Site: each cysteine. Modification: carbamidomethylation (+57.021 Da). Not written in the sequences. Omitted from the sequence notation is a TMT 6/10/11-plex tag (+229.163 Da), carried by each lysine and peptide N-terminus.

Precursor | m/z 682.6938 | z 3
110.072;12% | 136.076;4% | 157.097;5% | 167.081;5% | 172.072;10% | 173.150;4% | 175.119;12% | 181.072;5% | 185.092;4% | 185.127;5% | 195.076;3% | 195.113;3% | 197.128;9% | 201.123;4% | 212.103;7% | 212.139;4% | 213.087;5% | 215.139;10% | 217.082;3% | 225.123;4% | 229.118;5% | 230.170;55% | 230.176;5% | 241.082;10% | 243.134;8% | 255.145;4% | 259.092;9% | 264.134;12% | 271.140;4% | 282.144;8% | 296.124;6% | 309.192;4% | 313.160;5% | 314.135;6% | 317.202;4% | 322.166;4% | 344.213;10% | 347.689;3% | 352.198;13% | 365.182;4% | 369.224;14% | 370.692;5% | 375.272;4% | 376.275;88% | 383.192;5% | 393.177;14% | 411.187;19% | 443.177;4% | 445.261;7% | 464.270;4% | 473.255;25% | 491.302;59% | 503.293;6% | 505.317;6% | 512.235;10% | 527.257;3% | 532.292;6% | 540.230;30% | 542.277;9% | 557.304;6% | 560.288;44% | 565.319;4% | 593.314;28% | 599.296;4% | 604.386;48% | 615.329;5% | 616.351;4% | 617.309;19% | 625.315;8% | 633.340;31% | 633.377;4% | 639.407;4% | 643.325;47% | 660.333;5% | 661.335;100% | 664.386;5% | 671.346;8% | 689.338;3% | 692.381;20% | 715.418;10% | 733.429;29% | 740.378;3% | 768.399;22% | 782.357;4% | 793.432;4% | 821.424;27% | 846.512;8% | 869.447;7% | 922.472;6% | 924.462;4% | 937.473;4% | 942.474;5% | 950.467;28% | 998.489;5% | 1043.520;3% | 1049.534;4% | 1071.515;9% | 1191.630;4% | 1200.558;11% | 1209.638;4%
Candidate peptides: {"NESTPPSEELELDK": "99%"}
Molecular formula: C82[13C]8H146N18[15N]2O33 | Calculated mass: 2045.0570 Da | Matched intensity: 64% | Backbone bonds with an ion: 12 of 13 | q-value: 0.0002 | Protein: tRNA methyltransferase 10 homolog C (TRMT10C, Q7L0Y3) | Protein's organism: Homo sapiens
Marked peaks: 661.335 = b4; 376.275 = y1; 491.302 = y2; 230.170 = intact tag; 604.386 = y3; 643.325 = b4-H2O; 560.288 = b3; 633.340 = a4; 540.230 = int. PPSEE; 733.429 = y4; 473.255 = b2; 411.187 = int. PPSE; 264.134 = int. PPS-H2O; 1200.558 = b9; 344.213 = b1; 215.139 = int. EL-CO; 715.418 = y4-H2O; 241.082 = int. EE-H2O; 1071.515 = b8; 259.092 = int. EE; 542.277 = b3-H2O; 846.512 = y5; 243.134 = int. EL; 282.144 = int. PPS; 445.261 = a2; 314.135 = int. PSE; 532.292 = a3; 296.124 = int. PSE-H2O; 157.097 = int. PS-CO; 383.192 = int. STPP; 942.474 = b7; 229.118 = int. LD; 167.081 = int. PS-H2O; 443.177 = int. PSEE; 924.462 = b7-H2O; 225.123 = int. EL-H2O; 1191.630 = y8; 185.092 = int. PS; 201.123 = int. LD-CO; 217.082 = int. ES; 195.113 = int. PP; 740.378 = b5-H2O; 1043.520 = a8

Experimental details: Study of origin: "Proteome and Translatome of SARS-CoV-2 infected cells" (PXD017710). The sample was sourced from Homo sapiens. Sample conditions: run type: fraction series; material: cells; fraction: 1. Protein cleavage by trypsin. Instrument: Q Exactive HF, HCD.